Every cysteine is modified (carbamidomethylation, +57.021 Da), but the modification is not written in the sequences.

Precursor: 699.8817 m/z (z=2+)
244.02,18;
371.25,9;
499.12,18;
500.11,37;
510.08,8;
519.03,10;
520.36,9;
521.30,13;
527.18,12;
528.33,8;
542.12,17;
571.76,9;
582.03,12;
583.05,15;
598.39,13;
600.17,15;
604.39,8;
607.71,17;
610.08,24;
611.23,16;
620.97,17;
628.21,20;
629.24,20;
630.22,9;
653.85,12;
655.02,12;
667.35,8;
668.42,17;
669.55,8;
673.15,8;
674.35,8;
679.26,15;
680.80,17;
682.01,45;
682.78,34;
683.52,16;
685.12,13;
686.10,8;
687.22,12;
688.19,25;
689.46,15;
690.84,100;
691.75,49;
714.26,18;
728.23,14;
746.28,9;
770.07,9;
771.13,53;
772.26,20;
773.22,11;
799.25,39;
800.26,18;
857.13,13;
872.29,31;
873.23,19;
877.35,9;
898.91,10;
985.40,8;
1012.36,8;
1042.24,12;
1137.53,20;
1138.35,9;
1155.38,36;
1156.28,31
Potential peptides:
1. SIDANVAVSGGAIPK (high)
Error: -1.9 ppm
Bonds covered: 7 of 14
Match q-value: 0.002
From protein: Protein kinase domain-containing protein (KP509_32G013600, A0A8T2QSK1)
Taxon: Ceratopteris richardii
Residues the ladder does not order: S1-A4, N5-V6, G10-A12, P14-K15
Fragment assignments:
244.02,18 <y2>;
371.25,9 <unknown>;
499.12,18 <unknown>;
500.11,37 <unknown>;
510.08,8 <unknown>;
519.03,10 <unknown>;
520.36,9 <unknown>;
521.30,13 <unknown>;
527.18,12 <unknown>;
528.33,8 <unknown>;
542.12,17 <y6>;
571.76,9 <unknown>;
582.03,12 <b6-H2O>;
583.05,15 <b6-NH3>;
598.39,13 <unknown>;
600.17,15 <b6>;
604.39,8 <unknown>;
607.71,17 <unknown>;
610.08,24 <unknown>;
611.23,16 <unknown>;
620.97,17 <unknown>;
628.21,20 <unknown>;
629.24,20 <y7>;
630.22,9 <y7 iso1>;
653.85,12 <unknown>;
655.02,12 <unknown>;
667.35,8 <unknown>;
668.42,17 <unknown>;
669.55,8 <unknown>;
673.15,8 <unknown>;
674.35,8 <unknown>;
679.26,15 <unknown>;
680.80,17 <unknown>;
682.01,45 <unknown>;
682.78,34 <unknown>;
683.52,16 <unknown>;
685.12,13 <unknown>;
686.10,8 <unknown>;
687.22,12 <unknown>;
688.19,25 <unknown>;
689.46,15 <unknown>;
690.84,100 <precursor-H2O 2+>;
691.75,49 <unknown>;
714.26,18 <unknown>;
728.23,14 <y8>;
746.28,9 <unknown>;
770.07,9 <unknown>;
771.13,53 <unknown>;
772.26,20 <unknown>;
773.22,11 <unknown>;
799.25,39 <y9>;
800.26,18 <y9 iso1>;
857.13,13 <b9>;
872.29,31 <unknown>;
873.23,19 <unknown>;
877.35,9 <unknown>;
898.91,10 <unknown>;
985.40,8 <unknown>;
1012.36,8 <y11>;
1042.24,12 <b12>;
1137.53,20 <unknown>;
1138.35,9 <unknown>;
1155.38,36 <b13>;
1156.28,31 <b13 iso1>

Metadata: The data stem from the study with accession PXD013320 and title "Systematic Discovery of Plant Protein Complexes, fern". Biological source: Ceratopteris richardii. The sample: run type: fraction series; material: frond extract; extract: native extract, size exclusion chromatography. The protein sample was treated with trypsin for digestion. The data come from Orbitrap Fusion. MS2 resolution: low (0.5 m/z tolerance).